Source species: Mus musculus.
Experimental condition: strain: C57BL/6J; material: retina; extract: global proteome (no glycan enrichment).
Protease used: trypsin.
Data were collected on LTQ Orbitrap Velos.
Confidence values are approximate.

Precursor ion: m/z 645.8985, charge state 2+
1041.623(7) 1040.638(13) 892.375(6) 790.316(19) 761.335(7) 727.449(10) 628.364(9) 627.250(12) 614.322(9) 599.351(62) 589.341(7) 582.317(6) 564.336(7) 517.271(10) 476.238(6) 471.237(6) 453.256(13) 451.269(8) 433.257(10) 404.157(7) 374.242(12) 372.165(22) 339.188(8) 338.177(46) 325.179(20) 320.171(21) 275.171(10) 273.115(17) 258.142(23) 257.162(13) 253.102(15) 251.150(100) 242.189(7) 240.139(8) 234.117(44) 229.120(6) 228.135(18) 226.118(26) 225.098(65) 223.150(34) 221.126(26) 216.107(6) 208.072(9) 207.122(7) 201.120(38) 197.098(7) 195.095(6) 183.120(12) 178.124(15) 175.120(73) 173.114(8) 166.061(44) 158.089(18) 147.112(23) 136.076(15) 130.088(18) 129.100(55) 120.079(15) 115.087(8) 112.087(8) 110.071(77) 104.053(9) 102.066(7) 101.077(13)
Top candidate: LHSILKPQVQK
How sure: 99%
Theoretical neutral mass: 1289.7820 Da
Error: +0.4 ppm
Matched intensity: 36%
Backbone bonds with an ion: 8 of 10
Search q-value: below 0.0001
From protein: Synaptojanin-1 (Synj1, Q8CHC4)
Location: 347-357
Species: Mus musculus
Measured neutral mass: 1289.782 Da
Annotated peaks: y1 147.112; y2 275.171; y3 374.242; y5 599.351; y6 727.449; y9 1040.638; b2 251.150; b3 338.177; b4 451.269; y1-NH3 130.088; y2-H2O 257.162; y2-NH3 258.142; y5-NH3 582.317; b3-H2O 320.171; b4-H2O 433.257; b10-NH3^2+ 564.336; immonium H 110.071